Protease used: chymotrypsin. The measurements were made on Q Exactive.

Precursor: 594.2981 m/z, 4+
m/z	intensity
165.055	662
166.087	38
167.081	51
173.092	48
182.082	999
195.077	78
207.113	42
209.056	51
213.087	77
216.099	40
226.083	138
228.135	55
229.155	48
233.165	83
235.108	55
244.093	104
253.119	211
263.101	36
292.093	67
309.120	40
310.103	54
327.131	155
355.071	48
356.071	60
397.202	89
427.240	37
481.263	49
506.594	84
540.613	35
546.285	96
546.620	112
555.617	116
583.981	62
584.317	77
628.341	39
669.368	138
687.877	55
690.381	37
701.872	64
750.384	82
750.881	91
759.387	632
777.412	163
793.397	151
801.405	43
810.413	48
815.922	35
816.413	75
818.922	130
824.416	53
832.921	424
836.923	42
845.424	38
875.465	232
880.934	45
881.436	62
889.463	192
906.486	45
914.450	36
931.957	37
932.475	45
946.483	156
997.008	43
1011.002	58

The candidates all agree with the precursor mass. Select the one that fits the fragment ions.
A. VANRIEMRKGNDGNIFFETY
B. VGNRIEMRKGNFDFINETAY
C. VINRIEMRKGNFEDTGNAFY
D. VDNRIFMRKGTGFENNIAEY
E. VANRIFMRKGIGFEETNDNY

It's B: VGNRIEMRKGNFDFINETAY. Compare the matched b and y ions: 1 for A, 13 for B, 1 for C, 2 for D and 1 for E.

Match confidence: 99%
Assignments:
mz,ion
182.082,y1
253.119,y2
427.240,b4
669.368,b6
628.341,b11 2+
701.872,b12 2+
759.387,b13 2+
506.594,b13 3+
832.921,b14 2+
555.617,b14 3+
889.463,b15 2+
946.483,b16 2+
1011.002,b17 2+
235.108,y2-H2O
750.384,b13-H2O 2+
750.881,b13-NH3 2+
173.092,int(TA)
216.099,int(NE-CO)
226.083,int(NE-H2O)
228.135,int(IN)
244.093,int(NE)
263.101,int(FD)